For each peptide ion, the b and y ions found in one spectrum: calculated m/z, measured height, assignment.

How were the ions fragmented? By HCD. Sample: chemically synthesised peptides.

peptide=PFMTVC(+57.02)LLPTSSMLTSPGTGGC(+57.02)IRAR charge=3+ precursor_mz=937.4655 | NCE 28
(175.119,7) [y1]
(245.128,50) [b2]
(246.156,2) [y2]
(376.169,18) [b3]
(474.246,2) [y9(2+)]
(477.217,17) [b4]
(522.772,4) [y10(2+)]
(576.285,7) [b5]
(616.812,2) [y12(2+)]
(673.354,2) [y13(2+)]
(736.316,4) [b6]
(738.874,1) [y14(2+)]
(782.390,3) [y15(2+)]
(825.906,2) [y16(2+)]
(849.400,5) [b7]
(876.430,2) [y17(2+)]
(924.956,100) [y18(2+)]
(947.484,6) [y9]
(962.484,4) [b8]
(981.498,44) [y19(2+)]
(1038.040,28) [y20(2+)]
(1044.537,3) [y10]
(1118.056,88) [y21(2+)]
(1131.569,2) [y11]
(1160.584,2) [b10]
(1167.590,35) [y22(2+)]
(1218.114,46) [y23(2+)]
(1232.616,2) [y12]
(1283.634,32) [y24(2+)]
(1357.168,6) [y25(2+)]

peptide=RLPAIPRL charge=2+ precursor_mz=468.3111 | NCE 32
(132.102,9) [y1]
(270.192,17) [b2]
(333.719,21) [y6(2+)]
(385.256,14) [y3]
(402.764,30) [b7(2+)]
(438.282,29) [b4]
(498.340,4) [y4]
(551.366,84) [b5]
(569.377,9) [y5]
(648.419,4) [b6]
(666.430,100) [y6]
(779.514,33) [y7]

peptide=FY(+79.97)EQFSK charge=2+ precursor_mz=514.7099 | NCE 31
(147.113,29) [y1]
(234.145,48) [y2]
(381.213,41) [y3]
(391.105,66) [b2]
(509.272,17) [y4]
(520.148,34) [b3]
(638.314,68) [y5]
(648.207,33) [b4]
(795.275,6) [b5]
(881.344,100) [y6]

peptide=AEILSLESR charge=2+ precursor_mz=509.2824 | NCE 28
(175.119,2) [y1]
(201.087,59) [b2]
(262.151,9) [y2]
(296.158,1) [y5(2+)]
(314.171,41) [b3]
(352.701,2) [y6(2+)]
(391.194,11) [y3]
(409.243,7) [y7(2+)]
(427.255,5) [b4]
(504.278,17) [y4]
(514.287,2) [b5]
(591.310,100) [y5]
(704.394,80) [y6]
(817.478,48) [y7]

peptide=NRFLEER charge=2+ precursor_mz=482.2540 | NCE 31
(175.119,54) [y1]
(271.151,14) [b2]
(304.162,100) [y2]
(418.220,6) [b3]
(425.233,4) [y6(2+)]
(433.204,12) [y3]
(531.304,16) [b4]
(546.288,17) [y4]
(660.346,80) [b5]
(693.357,40) [y5]
(789.389,29) [b6]

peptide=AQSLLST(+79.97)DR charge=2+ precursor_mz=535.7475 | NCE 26
(175.119,4) [y1]
(200.103,58) [b2]
(287.135,15) [b3]
(290.146,9) [y2]
(336.142,1) [y5(2+)]
(400.219,5) [b4]
(436.200,2) [y7(2+)]
(471.160,2) [y3]
(500.229,3) [y8(2+)]
(513.303,4) [b5]
(558.192,21) [y4]
(671.276,35) [y5]
(784.360,20) [y6]
(871.392,100) [y7]

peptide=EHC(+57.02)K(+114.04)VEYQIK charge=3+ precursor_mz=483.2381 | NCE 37
(147.113,65) [y1]
(260.197,78) [y2]
(267.109,88) [b2]
(335.142,7) [b4(2+)]
(388.255,19) [y3]
(427.139,41) [b3]
(551.319,88) [y4]
(669.277,7) [b4]
(680.361,100) [y5]
(779.430,37) [y6]

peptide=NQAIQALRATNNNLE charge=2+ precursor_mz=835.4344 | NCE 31
(148.060,5) [y1]
(243.109,85) [b2]
(261.145,8) [y2]
(314.146,100) [b3]
(427.230,19) [b4]
(555.289,6) [b5]
(591.323,5) [b11(2+)]
(626.326,6) [b6]
(648.344,7) [b12(2+)]
(705.366,11) [b13(2+)]
(761.908,5) [b14(2+)]
(895.511,16) [b8]
(931.459,18) [y8]
(966.548,11) [b9]
(1044.543,19) [y9]
(1067.596,9) [b10]
(1115.580,25) [y10]
(1181.639,11) [b11]
(1243.639,46) [y11]
(1295.682,13) [b12]
(1356.723,22) [y12]
(1409.724,7) [b13]
(1427.760,25) [y13]

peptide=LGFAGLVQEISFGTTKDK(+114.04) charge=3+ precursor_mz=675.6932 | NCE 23
(171.113,17) [b2]
(261.156,10) [y1]
(318.181,26) [b3]
(353.690,6) [y5(2+)]
(376.183,5) [y2]
(382.201,7) [y6(2+)]
(389.218,24) [b4]
(446.240,7) [b5]
(455.735,16) [y7(2+)]
(499.251,18) [y8(2+)]
(504.278,7) [y3]
(555.793,3) [y9(2+)]
(559.324,22) [b6]
(605.325,19) [y4]
(620.314,7) [y10(2+)]
(658.392,16) [b7]
(684.344,18) [y11(2+)]
(706.373,20) [y5]
(733.878,32) [y12(2+)]
(763.394,57) [y6]
(786.451,8) [b8]
(790.420,17) [y13(2+)]
(818.931,100) [y14(2+)]
(854.449,74) [y15(2+)]
(882.962,11) [b17(2+)]
(910.463,22) [y7]
(915.493,28) [b9]
(927.983,41) [y16(2+)]
(956.494,64) [y17(2+)]
(997.495,36) [y8]
(1028.578,14) [b10]
(1110.579,4) [y9]
(1115.609,14) [b11]
(1239.622,2) [y10]
(1262.678,2) [b12]
(1319.699,2) [b13]

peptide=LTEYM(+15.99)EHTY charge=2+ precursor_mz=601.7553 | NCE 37
(182.081,21) [y1]
(215.139,52) [b2]
(283.129,33) [y2]
(344.182,4) [b3]
(348.637,2) [y5(2+)]
(420.188,100) [y3]
(430.168,8) [y6(2+)]
(549.230,37) [y4]
(696.266,32) [y5]
(859.329,36) [y6]
(988.372,18) [y7]
(1089.419,15) [y8]

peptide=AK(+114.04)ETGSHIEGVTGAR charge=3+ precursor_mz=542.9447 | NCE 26
(175.119,2) [y1]
(303.178,2) [y3]
(314.182,13) [b2]
(401.725,2) [y8(2+)]
(413.196,20) [b7(2+)]
(443.225,7) [b3]
(469.738,13) [b8(2+)]
(470.254,11) [y9(2+)]
(503.294,2) [y5]
(513.770,2) [y10(2+)]
(534.259,15) [b9(2+)]
(542.281,12) [y11(2+)]
(544.273,1) [b4]
(560.315,18) [y6]
(562.770,3) [b10(2+)]
(592.805,32) [y12(2+)]
(612.304,3) [b11(2+)]
(657.326,100) [y13(2+)]
(662.828,1) [b12(2+)]
(688.326,2) [b6]
(689.358,31) [y7]
(691.339,1) [b13(2+)]
(778.395,2) [y14(2+)]
(802.442,10) [y8]
(825.385,5) [b7]

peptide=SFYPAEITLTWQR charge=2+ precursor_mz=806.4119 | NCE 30
(175.119,7) [y1]
(235.108,53) [b2]
(303.178,7) [y2]
(398.171,10) [b3]
(489.257,13) [y3]
(495.224,2) [b4]
(566.261,1) [b5]
(590.305,27) [y4]
(607.830,64) [y10(2+)]
(689.362,32) [y11(2+)]
(695.304,3) [b6]
(703.389,19) [y5]
(804.436,56) [y6]
(808.388,1) [b7]
(917.520,32) [y7]
(1046.563,27) [y8]
(1117.600,23) [y9]
(1214.653,100) [y10]
(1377.716,7) [y11]

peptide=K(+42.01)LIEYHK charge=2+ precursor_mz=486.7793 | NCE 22
(147.113,15) [y1]
(284.197,45) [b2]
(397.281,16) [b3]
(413.727,6) [b6(2+)]
(447.235,15) [y3]
(526.324,8) [b4]
(576.278,32) [y4]
(689.362,100) [y5]
(802.446,18) [y6]
(826.446,18) [b6]